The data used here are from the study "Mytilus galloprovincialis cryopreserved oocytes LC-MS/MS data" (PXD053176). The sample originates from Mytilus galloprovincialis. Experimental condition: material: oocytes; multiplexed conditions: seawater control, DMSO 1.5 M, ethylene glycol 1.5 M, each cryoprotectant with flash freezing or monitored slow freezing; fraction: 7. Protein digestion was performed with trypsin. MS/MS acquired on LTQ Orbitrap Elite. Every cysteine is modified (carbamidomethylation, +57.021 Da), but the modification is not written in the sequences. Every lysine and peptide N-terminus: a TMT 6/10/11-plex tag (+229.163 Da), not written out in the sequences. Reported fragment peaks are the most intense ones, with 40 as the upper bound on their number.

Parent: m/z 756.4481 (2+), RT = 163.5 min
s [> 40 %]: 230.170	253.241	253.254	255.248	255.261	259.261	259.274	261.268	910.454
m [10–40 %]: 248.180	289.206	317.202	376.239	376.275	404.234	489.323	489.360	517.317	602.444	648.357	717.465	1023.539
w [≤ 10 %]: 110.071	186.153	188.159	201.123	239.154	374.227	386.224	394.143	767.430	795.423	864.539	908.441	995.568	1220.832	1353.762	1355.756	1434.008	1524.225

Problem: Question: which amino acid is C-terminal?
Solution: The residue is lysine (K).

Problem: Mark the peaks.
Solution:
230.170	tag ion
289.206	a(1)
317.202	b(1)
376.239	a(2)
376.275	y(1)
386.224	b(2)-H2O
394.143	internal-MFD
404.234	b(2)
489.323	a(3)
489.360	y(2)
517.317	b(3)
602.444	y(3)
648.357	b(4)
717.465	y(4)
767.430	a(5)
795.423	b(5)
864.539	y(5)
910.454	b(6)
1023.539	b(7)

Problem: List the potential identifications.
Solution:
* SSIMFDLLK (confidence 0.99)

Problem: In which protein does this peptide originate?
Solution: Methyltransferase FkbM domain-containing protein (MGAL_10B082908, A0A8B6EKL1), residues 146 to 154 (shared; other genes: 1).